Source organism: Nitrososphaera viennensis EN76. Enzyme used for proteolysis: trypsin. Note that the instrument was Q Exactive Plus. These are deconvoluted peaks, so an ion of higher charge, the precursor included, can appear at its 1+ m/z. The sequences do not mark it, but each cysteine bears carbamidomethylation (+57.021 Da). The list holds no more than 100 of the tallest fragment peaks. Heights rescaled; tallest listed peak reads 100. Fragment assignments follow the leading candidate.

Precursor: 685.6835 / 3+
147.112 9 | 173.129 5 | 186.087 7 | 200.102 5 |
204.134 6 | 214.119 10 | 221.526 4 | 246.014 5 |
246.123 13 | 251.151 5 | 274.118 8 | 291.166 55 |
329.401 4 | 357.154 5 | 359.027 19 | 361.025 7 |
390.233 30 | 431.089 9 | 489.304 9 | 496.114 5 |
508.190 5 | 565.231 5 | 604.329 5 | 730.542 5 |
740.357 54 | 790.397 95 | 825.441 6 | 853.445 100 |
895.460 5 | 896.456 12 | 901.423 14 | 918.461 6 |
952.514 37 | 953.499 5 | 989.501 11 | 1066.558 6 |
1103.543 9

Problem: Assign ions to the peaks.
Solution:
b7: 853.445
y8: 790.397
y3: 291.166
b6: 740.357
b8: 952.514
y4: 390.233
y9-NH3: 901.423
y10: 989.501
int. VN: 214.119
y5: 489.304
y11: 1103.543
y1: 147.112
int. NA: 186.087
b9: 1066.558
y9: 918.461
y2: 204.134
y6: 604.329
int. AQ: 200.102

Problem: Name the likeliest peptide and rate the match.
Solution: KLYGDYLVNAQGEDVVSGK
Match confidence: high, 99%
Other possibilities: none

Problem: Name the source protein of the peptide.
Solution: pyruvate, phosphate dikinase (ppdK, A0A060HQ59), residues 266 to 284.